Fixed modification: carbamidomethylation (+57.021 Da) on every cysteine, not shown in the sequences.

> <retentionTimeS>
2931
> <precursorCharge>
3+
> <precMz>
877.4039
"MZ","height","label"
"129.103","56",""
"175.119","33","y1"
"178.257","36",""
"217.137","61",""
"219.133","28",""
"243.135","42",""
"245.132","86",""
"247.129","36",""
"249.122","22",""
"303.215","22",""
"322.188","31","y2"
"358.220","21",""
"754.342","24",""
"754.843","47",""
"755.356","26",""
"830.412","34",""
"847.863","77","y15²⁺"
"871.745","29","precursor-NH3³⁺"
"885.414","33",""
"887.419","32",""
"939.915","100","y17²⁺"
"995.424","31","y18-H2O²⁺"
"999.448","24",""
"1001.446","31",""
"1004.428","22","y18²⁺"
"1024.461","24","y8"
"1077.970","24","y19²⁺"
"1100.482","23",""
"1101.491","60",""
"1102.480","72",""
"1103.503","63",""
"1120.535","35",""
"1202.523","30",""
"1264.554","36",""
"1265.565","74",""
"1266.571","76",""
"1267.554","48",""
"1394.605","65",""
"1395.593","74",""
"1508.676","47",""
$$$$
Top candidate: KVTFFEPSPGDENGTSNKDEEFR - highly likely, 90%
Elemental formula: C114H168N30O42 | Calculated monoisotopic mass: 2629.1932 Da | Precursor mass error: -1.3 ppm | Backbone bonds with an ion: 7 of 22 | Species: Mus musculus | Residues the ladder does not order: K1-F4, P7-S8, P9-T15, S16-E21

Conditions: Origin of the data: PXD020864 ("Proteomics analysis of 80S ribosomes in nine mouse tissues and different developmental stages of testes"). Sample from Mus musculus. Conditions of this sample: material: liver; time: adult; extract: 80S ribosome (monosome) proteins. Protease for the digest: trypsin. Tandem mass spectra were obtained on Orbitrap Fusion Lumos by means of HCD fragmentation.